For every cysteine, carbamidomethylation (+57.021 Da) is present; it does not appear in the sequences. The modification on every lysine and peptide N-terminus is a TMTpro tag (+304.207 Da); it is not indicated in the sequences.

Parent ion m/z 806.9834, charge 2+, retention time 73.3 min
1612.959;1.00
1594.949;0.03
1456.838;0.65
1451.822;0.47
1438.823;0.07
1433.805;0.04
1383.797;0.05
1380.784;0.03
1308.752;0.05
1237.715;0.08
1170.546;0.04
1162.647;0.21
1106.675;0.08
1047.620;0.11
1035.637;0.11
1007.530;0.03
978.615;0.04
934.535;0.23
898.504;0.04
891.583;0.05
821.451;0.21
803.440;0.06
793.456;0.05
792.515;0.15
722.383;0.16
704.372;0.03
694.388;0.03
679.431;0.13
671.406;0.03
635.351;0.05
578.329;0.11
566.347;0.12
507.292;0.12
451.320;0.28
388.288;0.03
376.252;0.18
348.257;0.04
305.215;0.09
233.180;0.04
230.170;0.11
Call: AMAGSVLLDK (99%)
Mods: only the fixed ones | Elemental formula: C59[13C]14H127N13[15N]4O20S | Mass error: +0.5 ppm | Explained intensity: 68% | Bond coverage: 9 of 9 | From protein: Cytoplasmic FMR1-interacting protein (Cyfip2, A0A0G2JT63) | Residues: 740-749 | Species: Rattus norvegicus | Measured neutral mass: 1611.952 Da
Peak annotations: 305.215 is whole tag, 348.257 is a1, 376.252 is b1, 451.320 is y1, 507.292 is b2, 566.347 is y2, 578.329 is b3, 635.351 is b4, 679.431 is y3, 694.388 is a5, 704.372 is b5-H2O, 722.383 is b5, 792.515 is y4, 793.456 is a6, 803.440 is b6-H2O, 821.451 is b6, 891.583 is y5, 934.535 is b7, 978.615 is y6, 1035.637 is y7, 1047.620 is b8, 1106.675 is y8, 1162.647 is b9, 1237.715 is y9, 1612.959 is p

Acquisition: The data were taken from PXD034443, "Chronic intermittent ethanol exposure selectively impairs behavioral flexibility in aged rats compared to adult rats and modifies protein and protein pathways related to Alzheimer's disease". Taxonomy: Rattus norvegicus. Recorded for this sample: material: hippocampus; time: young adult (8 weeks old at start); tmt mix: ethanol gavage and water gavage rats; fraction: 11. Digest: trypsin. The experiment used Q Exactive HF as its mass spectrometer.